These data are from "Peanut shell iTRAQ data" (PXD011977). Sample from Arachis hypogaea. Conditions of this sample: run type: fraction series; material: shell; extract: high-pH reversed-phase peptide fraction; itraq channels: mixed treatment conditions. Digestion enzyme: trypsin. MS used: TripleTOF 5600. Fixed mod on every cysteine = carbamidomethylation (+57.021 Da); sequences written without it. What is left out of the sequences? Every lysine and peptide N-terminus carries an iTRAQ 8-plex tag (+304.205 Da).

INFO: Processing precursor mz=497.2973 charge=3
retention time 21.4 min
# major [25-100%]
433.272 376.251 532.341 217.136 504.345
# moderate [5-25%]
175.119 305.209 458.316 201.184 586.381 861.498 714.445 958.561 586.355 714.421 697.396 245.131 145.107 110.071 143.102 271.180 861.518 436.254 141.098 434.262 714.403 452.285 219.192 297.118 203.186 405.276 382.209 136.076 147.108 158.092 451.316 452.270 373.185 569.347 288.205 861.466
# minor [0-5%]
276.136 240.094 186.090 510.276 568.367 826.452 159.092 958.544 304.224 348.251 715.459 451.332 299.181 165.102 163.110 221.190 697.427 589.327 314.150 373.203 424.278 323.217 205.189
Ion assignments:
mz,ion
175.119,y1
288.205,y2
458.316,y4
714.421,y6
861.498,y7
958.544,y8
376.251,b1
433.272,b2
532.341,b3
158.092,y1-NH3
271.180,y2-NH3
569.347,y5-NH3
697.396,y6-NH3
348.251,a1
405.276,a2
504.345,a3
217.136,int PF-CO
245.131,int PF
276.136,int FQ
314.150,int QQG
373.185,int PFQ
Candidate peptides:
1. AGVPFQQGLIR: 0.99
Modifications: only the fixed ones
Calculated mass: 1488.8720 Da
Precursor error: -1.3 ppm
Share of listed intensity explained: 55%
Bonds covered: 8 of 10
Observed mass: 1488.870 Da